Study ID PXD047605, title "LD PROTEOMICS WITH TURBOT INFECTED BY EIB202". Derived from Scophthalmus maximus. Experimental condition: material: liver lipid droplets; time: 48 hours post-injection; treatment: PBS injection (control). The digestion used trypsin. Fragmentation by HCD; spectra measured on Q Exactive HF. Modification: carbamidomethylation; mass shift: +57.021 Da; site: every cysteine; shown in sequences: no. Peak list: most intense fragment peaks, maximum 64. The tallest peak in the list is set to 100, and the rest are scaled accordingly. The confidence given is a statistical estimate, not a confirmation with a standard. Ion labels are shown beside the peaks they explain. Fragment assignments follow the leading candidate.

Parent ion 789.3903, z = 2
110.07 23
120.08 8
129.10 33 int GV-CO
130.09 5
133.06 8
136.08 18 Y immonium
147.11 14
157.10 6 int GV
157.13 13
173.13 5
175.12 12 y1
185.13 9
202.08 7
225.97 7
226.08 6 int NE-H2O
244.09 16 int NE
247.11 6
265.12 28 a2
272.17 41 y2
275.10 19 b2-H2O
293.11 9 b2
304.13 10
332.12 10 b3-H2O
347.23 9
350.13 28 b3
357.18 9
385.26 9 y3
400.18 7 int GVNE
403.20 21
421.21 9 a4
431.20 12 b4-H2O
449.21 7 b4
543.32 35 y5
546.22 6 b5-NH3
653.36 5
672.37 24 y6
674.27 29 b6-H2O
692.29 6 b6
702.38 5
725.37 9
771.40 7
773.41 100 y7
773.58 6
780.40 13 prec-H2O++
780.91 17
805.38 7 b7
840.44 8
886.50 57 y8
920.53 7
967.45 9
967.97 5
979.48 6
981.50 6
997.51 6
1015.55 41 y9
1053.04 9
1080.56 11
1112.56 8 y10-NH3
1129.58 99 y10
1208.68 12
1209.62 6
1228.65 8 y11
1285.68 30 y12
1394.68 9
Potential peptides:
1) EYGVNEITEGTIPR	99%
Modified residues: none
Elemental formula: C68H108N18O25
Cleavages seen: 11 of 13
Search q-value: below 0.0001
Measured neutral mass: 1576.766 Da